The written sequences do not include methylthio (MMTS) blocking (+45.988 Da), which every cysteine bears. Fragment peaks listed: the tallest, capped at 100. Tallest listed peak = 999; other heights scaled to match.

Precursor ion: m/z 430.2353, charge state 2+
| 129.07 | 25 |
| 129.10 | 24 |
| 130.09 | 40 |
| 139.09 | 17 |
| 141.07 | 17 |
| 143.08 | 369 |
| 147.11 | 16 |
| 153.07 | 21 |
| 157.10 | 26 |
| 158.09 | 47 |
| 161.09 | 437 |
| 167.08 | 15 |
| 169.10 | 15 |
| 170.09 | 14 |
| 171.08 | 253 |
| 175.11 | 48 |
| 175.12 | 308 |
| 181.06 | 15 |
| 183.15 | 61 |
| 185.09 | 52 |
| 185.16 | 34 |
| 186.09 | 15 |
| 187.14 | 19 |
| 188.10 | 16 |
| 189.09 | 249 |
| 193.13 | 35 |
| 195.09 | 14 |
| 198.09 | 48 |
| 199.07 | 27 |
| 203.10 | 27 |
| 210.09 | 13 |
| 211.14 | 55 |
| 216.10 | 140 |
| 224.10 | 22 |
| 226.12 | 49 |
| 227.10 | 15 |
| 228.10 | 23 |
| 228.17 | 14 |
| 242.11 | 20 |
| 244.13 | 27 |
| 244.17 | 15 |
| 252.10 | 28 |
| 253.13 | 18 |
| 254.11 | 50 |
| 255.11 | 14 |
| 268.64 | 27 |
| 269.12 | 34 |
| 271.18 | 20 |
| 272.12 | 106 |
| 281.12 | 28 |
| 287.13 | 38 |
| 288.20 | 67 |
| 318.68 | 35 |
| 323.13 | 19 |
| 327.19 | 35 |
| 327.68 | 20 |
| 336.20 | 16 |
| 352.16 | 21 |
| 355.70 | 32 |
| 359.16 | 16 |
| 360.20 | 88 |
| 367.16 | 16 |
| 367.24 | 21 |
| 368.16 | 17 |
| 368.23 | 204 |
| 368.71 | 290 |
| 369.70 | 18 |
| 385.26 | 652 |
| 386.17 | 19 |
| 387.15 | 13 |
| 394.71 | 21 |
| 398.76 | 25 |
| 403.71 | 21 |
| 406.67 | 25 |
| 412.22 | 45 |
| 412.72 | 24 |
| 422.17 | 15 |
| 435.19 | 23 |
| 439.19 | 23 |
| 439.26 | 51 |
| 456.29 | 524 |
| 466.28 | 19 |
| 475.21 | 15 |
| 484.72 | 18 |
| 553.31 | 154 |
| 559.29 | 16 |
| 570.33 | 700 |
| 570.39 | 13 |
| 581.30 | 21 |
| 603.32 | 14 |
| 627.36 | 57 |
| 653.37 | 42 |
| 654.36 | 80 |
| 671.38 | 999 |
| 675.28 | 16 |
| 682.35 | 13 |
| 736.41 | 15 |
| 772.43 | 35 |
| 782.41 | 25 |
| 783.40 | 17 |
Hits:
- STTNAPIR, confident
Modified residues: none; Molecular formula: C35H62N12O13; Calculated mass: 858.4559 Da; Intensity explained: 73%; Cleavages seen: 7 of 7; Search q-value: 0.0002; Measured neutral mass: 858.456 Da; Residues whose order the peaks leave open: none
Ions assigned:
  671.38 y6
  570.33 y5
  385.26 y3
  456.29 y4
  161.09 a2
  175.12 y1
  171.08 b2-H2O
  189.09 b2
  368.23 y3-NH3
  553.31 y5-NH3
  216.10 internal TN
  272.12 b3-H2O
  654.36 y6-NH3
  288.20 y2
  183.15 internal PI-CO
  211.14 internal PI
  185.09 internal TT-H2O
  439.26 y4-NH3
  175.11 internal TT-CO
  198.09 internal TN-H2O
  158.09 y1-NH3
  653.37 y6-H2O
  287.13 internal TNA
  327.19 y6-H2O++
  772.43 y7
  269.12 internal TNA-H2O
  203.10 internal TT
  367.24 y3-H2O
  271.18 y2-NH3
  327.68 y6-NH3++
  386.17 b4-H2O
  336.20 y6++
  188.10 internal TN-CO
  475.21 b5
  186.09 internal NA
  169.10 internal AP
  387.15 b4-NH3

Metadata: The sample is from Marchantia polymorpha. Peptides were generated by digestion with trypsin. MS2 spectra: HCD, acquired on Orbitrap Exploris 480.